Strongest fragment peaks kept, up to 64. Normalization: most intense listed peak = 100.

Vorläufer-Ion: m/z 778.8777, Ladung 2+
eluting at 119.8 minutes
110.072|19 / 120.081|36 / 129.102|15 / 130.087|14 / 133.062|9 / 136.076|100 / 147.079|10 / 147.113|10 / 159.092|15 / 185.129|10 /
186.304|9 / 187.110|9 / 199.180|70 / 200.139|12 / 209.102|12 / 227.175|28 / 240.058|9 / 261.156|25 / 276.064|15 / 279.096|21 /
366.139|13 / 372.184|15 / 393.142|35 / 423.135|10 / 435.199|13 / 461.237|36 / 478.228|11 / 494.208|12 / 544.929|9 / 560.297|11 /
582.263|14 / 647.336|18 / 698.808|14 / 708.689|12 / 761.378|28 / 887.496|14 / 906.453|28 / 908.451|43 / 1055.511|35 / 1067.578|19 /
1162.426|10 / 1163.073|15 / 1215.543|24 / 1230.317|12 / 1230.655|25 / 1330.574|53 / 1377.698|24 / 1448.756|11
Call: ILDC[Carbamidomethyl]FFNSVAENK
How sure: 99%
Precursor mass error: +4.3 ppm
Backbone bonds with an ion: 10 of 12
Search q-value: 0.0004
Organism: Saccharomyces cerevisiae
Residues whose order the peaks leave open: A10-E11
Identified fragments:
199.180	a2
1330.574	y11
908.451	y8
120.081	imm(F)
461.237	y4
1055.511	y9
227.175	b2
761.378	y7
261.156	y2
1215.543	y10
647.336	y6
129.102	y1-H2O
372.184	y3-H2O
276.064	internal DC[Carbamidomethyl]
130.087	y1-NH3
560.297	y5
147.113	y1
423.135	internal DC[Carbamidomethyl]F
187.110	internal SV

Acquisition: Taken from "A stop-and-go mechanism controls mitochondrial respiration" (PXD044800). The sample was prepared from Saccharomyces cerevisiae. The sample: material: mitochondria. Protease for the digest: trypsin. Instrument of acquisition: Orbitrap Exploris 480.